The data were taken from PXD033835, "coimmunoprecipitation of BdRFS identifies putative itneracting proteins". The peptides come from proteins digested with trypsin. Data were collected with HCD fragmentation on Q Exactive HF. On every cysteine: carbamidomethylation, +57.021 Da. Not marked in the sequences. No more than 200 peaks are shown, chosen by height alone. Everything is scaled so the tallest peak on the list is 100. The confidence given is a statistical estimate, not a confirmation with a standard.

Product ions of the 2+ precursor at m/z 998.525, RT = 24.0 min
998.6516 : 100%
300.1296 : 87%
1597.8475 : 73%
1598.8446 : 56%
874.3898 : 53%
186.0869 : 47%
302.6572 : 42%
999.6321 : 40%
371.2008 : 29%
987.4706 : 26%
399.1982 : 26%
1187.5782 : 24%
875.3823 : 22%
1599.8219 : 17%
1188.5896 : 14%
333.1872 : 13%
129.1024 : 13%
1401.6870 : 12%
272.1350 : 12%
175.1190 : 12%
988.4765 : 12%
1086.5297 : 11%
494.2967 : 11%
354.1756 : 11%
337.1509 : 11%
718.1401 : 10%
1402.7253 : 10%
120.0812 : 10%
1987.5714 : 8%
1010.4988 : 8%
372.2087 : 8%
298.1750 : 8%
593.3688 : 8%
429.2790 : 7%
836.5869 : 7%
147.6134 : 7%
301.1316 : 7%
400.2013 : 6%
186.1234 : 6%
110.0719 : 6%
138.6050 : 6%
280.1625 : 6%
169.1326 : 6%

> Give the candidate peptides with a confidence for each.
ANNVPVTLTVIPEEADASR
How sure: secure
Not ruled out: nothing close

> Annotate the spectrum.
  175.1190 y1
  333.1872 y3
  874.3898 y8
  987.4706 y9
  1086.5297 y10
  1187.5782 y11
  1597.8475 y15
  186.0869 b2
  300.1296 b3
  399.1982 b4
  272.1350 a3
  371.2008 a4
  280.1625 internal PVT-H2O
  298.1750 internal PVT
  301.1316 b3 13C
  400.2013 b4 13C
  988.4765 y9 13C
  1188.5896 y11 13C
  1598.8446 y15 13C

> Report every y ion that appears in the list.
y1, y3, y8, y9, y10, y11 and y15.

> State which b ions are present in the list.
b2, b3 and b4.

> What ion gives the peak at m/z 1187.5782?
m/z 1187.5782 corresponds to y11, i.e. the last 11 residues (TVIPEEADASR), charge 1+.